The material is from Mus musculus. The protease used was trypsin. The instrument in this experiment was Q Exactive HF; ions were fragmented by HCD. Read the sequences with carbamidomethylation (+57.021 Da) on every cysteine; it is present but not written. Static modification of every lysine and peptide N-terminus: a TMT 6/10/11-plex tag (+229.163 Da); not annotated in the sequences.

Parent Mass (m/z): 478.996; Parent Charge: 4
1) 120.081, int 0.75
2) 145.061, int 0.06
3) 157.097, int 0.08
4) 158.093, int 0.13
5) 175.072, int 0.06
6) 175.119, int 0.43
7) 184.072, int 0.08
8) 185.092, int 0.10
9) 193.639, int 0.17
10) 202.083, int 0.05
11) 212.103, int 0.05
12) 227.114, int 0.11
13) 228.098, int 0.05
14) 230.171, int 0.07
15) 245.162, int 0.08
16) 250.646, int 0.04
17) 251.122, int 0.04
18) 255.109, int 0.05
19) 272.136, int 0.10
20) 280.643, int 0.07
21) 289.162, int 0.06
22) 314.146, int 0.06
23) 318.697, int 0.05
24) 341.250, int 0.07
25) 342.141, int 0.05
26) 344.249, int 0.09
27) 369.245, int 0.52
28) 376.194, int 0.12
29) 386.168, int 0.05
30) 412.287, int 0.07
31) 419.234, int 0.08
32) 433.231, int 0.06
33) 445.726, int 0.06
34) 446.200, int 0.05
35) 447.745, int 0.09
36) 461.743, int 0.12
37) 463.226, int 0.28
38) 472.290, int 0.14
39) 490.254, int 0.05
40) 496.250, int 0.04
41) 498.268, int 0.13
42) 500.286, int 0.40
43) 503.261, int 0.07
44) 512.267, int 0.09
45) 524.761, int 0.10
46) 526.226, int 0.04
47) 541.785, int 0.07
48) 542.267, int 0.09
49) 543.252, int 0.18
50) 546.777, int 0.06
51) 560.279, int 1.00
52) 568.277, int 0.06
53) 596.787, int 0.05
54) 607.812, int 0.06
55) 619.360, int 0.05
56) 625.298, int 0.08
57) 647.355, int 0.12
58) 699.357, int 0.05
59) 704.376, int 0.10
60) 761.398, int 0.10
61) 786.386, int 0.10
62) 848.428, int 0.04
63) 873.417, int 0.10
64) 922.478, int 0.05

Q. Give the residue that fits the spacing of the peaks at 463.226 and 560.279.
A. The observed gap, 97.053, agrees with the residue mass of proline (P), 97.053.

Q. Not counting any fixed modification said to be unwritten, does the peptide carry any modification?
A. The answer is no.

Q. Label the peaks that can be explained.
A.
175.12: y1 +R
289.16: y2 +N
376.19: y3 +S
463.23: y4 +S
560.28: y5 +P
280.64: y5^2
445.73: y8^2 +SSR
496.25: y9^2 +T
524.76: y10^2 +G
568.28: y11^2 +S
596.79: y12^2 +G
625.30: y13^2 +G
193.64: b1^2 +R
433.23: b6^2
922.48: b7 +G
461.74: b7^2
512.27: b8^2 +T
158.09: y1-17
272.14: y2-17
446.20: y4-17
543.25: y5-17
699.36: y6-17
786.39: y7-17
873.42: y8-17
500.29: b2-17
250.65: b2-17^2
647.36: b3-17
704.38: b4-17
761.40: b5-17
848.43: b6-17
503.26: b8-18^2
546.78: b9-18^2
145.06: int. GS
157.10: int. PS-28
175.07: int. SS
184.07: int. SN-18
185.09: int. PS
202.08: int. SN
386.17: int. PSSN
120.08: imm(F)
230.17: cleaved tag

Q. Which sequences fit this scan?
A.
1) RMFGGSGTSSRPSSNR (prob. 0.99)

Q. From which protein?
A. Vimentin (Vim, P20152), residues 13 to 28.